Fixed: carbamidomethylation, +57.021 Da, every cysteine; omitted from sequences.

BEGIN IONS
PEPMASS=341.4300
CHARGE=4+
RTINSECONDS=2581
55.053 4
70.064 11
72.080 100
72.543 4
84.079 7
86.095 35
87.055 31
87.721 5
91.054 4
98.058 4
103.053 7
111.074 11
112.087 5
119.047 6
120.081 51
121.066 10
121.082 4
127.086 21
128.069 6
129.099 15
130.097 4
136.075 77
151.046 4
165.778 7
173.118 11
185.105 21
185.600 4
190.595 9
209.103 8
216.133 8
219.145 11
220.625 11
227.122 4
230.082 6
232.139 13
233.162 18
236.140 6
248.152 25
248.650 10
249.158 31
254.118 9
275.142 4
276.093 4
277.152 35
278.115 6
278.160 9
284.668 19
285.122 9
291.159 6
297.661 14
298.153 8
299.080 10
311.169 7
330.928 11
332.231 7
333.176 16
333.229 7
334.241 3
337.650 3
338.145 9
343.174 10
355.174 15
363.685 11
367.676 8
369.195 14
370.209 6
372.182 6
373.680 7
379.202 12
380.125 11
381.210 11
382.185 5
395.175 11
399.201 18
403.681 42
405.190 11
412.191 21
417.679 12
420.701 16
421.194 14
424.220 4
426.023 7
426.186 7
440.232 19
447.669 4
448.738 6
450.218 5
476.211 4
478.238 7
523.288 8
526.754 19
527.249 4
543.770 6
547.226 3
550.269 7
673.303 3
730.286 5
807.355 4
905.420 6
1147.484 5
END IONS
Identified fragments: y2 (232.139), y3 (369.195), y3^2+ (185.105), y4 (440.232), y4^2+ (220.625), y6^2+ (363.685), y7^2+ (420.701), y9^2+ (543.770), b2 (277.152), b3 (424.220), b4 (523.288), y5-NH3^2+ (297.661), y6-NH3^2+ (355.174), y7-NH3^2+ (412.191), a2 (249.158), internal-AH (209.103), internal-FVND (476.211), Imm-V (72.080), Imm-L/I (86.095), Imm-N (87.055), Imm-R-NH3 (112.087), Imm-F (120.081), Imm-Y (136.075)
Call: YLFVNDK(+43.01)AHGR, probability 0.75; alternatively none of these, probability 0.25

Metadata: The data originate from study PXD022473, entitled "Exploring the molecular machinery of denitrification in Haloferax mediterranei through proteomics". Species: Haloferax mediterranei ATCC 33500. Digested with trypsin. Fragmentation | CID.